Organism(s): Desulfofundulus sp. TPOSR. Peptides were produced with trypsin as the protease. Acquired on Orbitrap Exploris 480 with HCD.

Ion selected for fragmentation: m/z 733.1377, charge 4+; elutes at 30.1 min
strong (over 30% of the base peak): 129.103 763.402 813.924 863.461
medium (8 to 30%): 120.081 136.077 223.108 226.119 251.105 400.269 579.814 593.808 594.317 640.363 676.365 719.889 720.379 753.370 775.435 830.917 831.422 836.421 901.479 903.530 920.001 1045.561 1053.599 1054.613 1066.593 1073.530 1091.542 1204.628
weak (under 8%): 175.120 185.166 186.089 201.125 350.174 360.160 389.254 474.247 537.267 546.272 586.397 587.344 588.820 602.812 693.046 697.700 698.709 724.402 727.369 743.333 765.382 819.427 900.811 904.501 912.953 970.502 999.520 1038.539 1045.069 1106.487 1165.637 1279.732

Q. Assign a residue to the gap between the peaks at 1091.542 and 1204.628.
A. The match is leucine or isoleucine (L/I): gap 113.086, residue mass 113.084.

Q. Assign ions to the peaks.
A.
* 175.120 = y1 +R
* 389.254 = y3 +IT
* 775.435 = y7
* 903.530 = y8 +K
* 1066.593 = y9 +Y
* 676.365 = y12++ +GEV
* 719.889 = y13++ +S
* 763.402 = y14++ +S
* 813.924 = y15++ +T
* 863.461 = y16++ +V
* 920.001 = y17++ +L
* 698.709 = y20+++ +PGT
* 765.382 = b7
* 836.421 = b8 +A
* 1091.542 = b11 +PGT
* 546.272 = b11++
* 1204.628 = b12 +L
* 602.812 = b12++
* 1073.530 = b11-H2O
* 537.267 = b11-H2O++
* 593.808 = b12-H2O++
* 201.125 = int(VT)
* 226.119 = int(APG)
* 120.081 = immonium F
* 136.077 = immonium Y

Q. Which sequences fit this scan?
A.
#1 VKSTFSDAPGTLVTSSGEVYKGTIDITR (confidence 99%)

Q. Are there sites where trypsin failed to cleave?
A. 2, on the C-terminal side of K2 and K21.

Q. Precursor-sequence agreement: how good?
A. theoretical_mz=733.1343; error=+4.7 ppm.